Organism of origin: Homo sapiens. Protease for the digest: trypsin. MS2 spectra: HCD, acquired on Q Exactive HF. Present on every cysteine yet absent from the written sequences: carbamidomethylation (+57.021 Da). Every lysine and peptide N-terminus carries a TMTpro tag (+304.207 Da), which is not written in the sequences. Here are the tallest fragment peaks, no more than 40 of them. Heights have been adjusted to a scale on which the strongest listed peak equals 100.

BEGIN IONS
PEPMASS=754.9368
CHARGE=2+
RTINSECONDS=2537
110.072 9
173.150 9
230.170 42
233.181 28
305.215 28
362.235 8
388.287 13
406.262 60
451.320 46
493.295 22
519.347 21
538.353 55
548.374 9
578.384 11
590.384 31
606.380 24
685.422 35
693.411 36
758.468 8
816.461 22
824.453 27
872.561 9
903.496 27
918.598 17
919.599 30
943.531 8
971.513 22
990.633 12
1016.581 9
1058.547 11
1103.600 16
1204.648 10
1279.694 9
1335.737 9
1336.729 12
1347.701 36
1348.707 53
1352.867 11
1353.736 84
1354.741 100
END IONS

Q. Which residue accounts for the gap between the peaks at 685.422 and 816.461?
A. The spacing comes out at 131.039. That corresponds to methionine (M), residue mass 131.040.

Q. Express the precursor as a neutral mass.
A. By the relation M = (m/z − 1.00728) × 2, M is 1507.859 Da.

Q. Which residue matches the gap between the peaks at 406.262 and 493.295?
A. Measured gap 87.033 versus residue mass 87.032: a match to serine (S).

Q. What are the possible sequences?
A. TSLSMFSK [0.99]

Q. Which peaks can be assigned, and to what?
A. 305.215 (tag ion), 406.262 (b1), 451.320 (y1), 493.295 (b2), 538.353 (y2), 578.384 (a3), 606.380 (b3), 685.422 (y3), 693.411 (b4), 816.461 (y4), 824.453 (b5), 903.496 (y5), 943.531 (a6), 971.513 (b6), 1016.581 (y6), 1058.547 (b7), 1103.600 (y7)